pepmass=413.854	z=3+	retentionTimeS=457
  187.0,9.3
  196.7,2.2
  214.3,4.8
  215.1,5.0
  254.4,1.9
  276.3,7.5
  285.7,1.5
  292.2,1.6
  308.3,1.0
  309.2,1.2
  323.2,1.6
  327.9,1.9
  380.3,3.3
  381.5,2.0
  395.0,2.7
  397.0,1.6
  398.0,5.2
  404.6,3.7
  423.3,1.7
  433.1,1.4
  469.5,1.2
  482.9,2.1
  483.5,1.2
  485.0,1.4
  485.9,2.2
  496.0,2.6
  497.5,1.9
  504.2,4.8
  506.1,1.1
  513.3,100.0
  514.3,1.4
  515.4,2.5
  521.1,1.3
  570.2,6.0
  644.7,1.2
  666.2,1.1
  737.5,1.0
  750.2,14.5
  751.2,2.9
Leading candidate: TIC(+57.02)KDC(+57.02)ADTR - 99%
Elemental formula: C47H82N16O19S2
Cleavages seen: 2 of 9
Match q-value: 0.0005
Taxon: Trichococcus patagoniensis
Observed mass: 1238.540 Da
Residues whose order the peaks leave open: T1-I2, C3-D8, T9-R10
Peaks accounted for: y_2 (276.3) | y_8(2+) (513.3) | b_2 (215.1) | b_8(2+) (482.9) | y_8-18(2+) (504.2) | a_2 (187.0)

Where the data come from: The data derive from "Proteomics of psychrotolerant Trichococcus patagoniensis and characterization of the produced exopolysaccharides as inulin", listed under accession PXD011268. The sample analysed here came from Trichococcus patagoniensis. For digestion, trypsin was used. Note that the data were acquired on LTQ Orbitrap with CID fragmentation. Fragment m/z values are accurate only to about 0.5.